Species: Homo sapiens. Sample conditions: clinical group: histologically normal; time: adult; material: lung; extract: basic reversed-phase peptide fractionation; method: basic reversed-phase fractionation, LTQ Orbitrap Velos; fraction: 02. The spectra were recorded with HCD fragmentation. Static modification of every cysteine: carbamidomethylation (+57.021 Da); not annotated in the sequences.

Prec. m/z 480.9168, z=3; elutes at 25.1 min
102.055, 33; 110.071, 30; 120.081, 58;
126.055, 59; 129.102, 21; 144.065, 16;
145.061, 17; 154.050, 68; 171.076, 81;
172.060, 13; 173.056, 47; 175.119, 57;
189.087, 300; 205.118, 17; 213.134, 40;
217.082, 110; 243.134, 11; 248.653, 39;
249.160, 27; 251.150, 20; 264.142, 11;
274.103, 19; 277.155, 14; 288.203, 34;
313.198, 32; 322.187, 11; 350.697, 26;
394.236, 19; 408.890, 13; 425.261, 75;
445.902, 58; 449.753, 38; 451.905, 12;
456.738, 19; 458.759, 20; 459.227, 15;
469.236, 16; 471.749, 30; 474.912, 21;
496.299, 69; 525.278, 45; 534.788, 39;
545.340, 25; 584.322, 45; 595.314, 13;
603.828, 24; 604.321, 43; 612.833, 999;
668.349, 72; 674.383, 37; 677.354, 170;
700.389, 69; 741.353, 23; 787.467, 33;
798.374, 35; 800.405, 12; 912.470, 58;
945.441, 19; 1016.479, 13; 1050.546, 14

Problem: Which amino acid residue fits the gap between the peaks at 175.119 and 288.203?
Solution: The gap amounts to 113.084; the matching residue is leucine or isoleucine (L/I) at residue mass 113.084.

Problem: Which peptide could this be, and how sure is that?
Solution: SEGVRPDGFAHIR
Conf.: 99%

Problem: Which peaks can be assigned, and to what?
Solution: 175.119 = y1 | 288.203 = y2 | 425.261 = y3 | 213.134 = y3^2+ | 496.299 = y4 | 248.653 = y4^2+ | 322.187 = y5^2+ | 700.389 = y6 | 350.697 = y6^2+ | 912.470 = y8 | 456.738 = y8^2+ | 534.788 = y9^2+ | 584.322 = y10^2+ | 612.833 = y11^2+ | 408.890 = y11^3+ | 677.354 = y12^2+ | 451.905 = y12^3+ | 217.082 = b2 | 274.103 = b3 | 741.353 = b7 | 798.374 = b8 | 945.441 = b9 | 1016.479 = b10 | 603.828 = y11-18^2+ | 604.321 = y11-17^2+ | 668.349 = y12-18^2+ | 189.087 = a2 | 474.912 = precursor-18^3+ | 145.061 = DG-28 internal | 173.056 = DG internal | 251.150 = HI internal | 313.198 = GVR internal | 102.055 = imm. E | 110.071 = imm. H | 120.081 = imm. F